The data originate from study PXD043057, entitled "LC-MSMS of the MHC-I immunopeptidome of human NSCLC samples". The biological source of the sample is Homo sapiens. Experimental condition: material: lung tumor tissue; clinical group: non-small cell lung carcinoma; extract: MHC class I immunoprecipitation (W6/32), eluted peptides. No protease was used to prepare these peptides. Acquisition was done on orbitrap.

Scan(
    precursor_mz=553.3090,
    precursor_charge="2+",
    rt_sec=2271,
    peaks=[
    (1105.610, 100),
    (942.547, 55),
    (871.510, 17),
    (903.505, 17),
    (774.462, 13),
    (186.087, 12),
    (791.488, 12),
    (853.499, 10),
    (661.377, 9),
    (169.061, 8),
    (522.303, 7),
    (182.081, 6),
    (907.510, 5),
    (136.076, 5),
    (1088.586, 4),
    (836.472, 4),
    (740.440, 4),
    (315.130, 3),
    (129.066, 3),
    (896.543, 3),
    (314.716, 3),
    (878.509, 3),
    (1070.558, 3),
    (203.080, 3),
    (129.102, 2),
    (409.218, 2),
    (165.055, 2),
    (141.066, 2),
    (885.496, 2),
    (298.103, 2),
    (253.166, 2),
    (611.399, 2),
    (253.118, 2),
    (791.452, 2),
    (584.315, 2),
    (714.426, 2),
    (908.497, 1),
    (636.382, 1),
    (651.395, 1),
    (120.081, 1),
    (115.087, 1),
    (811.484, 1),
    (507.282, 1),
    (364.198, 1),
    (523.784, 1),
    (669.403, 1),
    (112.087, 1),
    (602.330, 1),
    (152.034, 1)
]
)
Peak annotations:
y1 +Y: 182.081
y2 +A: 253.118
y3 +R: 409.218
y4 +L: 522.303
y6 +LR: 791.488
b2 +GQ: 186.087
b3 +E: 315.130
b5 +LR: 584.315
b7 +LR: 853.499
y5-NH3: 661.377
y6-NH3: 774.462
y7-NH3: 903.505
b2-NH3: 169.061
b3-NH3: 298.103
b7-NH3: 836.472
b8-NH3: 907.510
precursor: 1105.610
imm. R-NH3: 112.087
imm. Y: 136.076
Sequence: GQELRLRAY
Match confidence: 99%
Close rivals: none found
Theoretical neutral mass: 1104.6040 Da
Mass error: -0.5 ppm
Explained intensity: 63%
Bond coverage: 6 of 8
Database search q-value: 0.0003
Protein's organism: Homo sapiens